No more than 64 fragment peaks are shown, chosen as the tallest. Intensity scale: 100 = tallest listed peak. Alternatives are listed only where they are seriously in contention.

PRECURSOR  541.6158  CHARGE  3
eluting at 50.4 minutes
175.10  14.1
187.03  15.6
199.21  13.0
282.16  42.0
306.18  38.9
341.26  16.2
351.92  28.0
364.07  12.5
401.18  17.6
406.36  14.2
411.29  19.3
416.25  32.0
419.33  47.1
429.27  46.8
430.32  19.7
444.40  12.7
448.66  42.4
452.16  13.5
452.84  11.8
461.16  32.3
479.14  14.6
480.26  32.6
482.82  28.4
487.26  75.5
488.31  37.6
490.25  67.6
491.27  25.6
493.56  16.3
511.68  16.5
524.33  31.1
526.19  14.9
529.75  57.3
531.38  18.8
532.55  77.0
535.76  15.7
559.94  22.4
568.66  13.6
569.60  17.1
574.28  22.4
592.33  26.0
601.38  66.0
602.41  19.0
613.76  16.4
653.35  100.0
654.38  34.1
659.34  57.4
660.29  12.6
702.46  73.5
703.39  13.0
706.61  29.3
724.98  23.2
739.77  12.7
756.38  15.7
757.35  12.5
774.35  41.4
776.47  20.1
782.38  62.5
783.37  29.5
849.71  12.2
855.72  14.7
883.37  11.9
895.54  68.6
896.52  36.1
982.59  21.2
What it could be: {"RIAFLTFDDGPSQR": "high, 99%"}
Formula: C72H111N21O22
Explained peaks: {"y(1)": 175.10, "b(3)": 341.26, "b(6) 2+": 351.92, "y(8) 2+": 461.16, "b(8) 2+": 482.82, "y(4)": 487.26, "y(9) 2+": 511.68, "b(9)-H2O 2+": 531.38, "precursor-H2O 3+": 535.76, "b(10)-H2O 2+ or y(10)-NH3 2+": 559.94, "b(10) 2+ or y(10) 2+": 568.66, "b(5)": 601.38, "b(5) isotope": 602.41, "y(6)": 659.34, "y(6) isotope": 660.29, "b(6)": 702.46, "b(6) isotope": 703.39, "b(13) 2+ or y(13)-H2O 2+": 724.98, "y(7)-H2O": 756.38, "y(7)": 774.35}

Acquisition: Derived from Cutibacterium granulosum DSM 20700. Proteins were digested with trypsin. The instrument in this experiment was Orbitrap Fusion Lumos; ions were fragmented by CID. MS2 resolution: low (0.5 m/z tolerance).